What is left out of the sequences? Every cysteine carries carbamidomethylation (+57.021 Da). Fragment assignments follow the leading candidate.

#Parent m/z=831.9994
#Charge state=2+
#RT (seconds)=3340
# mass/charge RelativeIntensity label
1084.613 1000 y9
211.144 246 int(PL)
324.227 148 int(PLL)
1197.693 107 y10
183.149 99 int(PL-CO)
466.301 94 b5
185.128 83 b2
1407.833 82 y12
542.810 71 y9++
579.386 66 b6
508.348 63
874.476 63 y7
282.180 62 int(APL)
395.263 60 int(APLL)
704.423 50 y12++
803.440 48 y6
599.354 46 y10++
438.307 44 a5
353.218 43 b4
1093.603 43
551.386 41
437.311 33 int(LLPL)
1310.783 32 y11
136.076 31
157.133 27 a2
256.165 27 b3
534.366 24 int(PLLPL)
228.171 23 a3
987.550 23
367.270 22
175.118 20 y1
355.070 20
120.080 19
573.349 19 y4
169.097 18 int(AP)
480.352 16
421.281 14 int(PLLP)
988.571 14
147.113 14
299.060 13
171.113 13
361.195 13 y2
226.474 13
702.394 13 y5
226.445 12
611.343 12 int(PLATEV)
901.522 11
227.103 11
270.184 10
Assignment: LAAPLLPLATEVIWR (confidence 99%)
Elemental formula: C80H131N19O19 | Calculated monoisotopic mass: 1661.9869 Da | Matched intensity: 87% | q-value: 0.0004

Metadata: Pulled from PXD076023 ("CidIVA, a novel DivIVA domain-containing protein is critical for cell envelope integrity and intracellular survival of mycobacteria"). Sample details: organism: Mycobacterium smegmatis; material: cell lysate immunoprecipitate; treatment: anti-FLAG pull-down; time: 12 h growth. Protease for the digest: trypsin. Recorded with HCD fragmentation (instrument: orbitrap).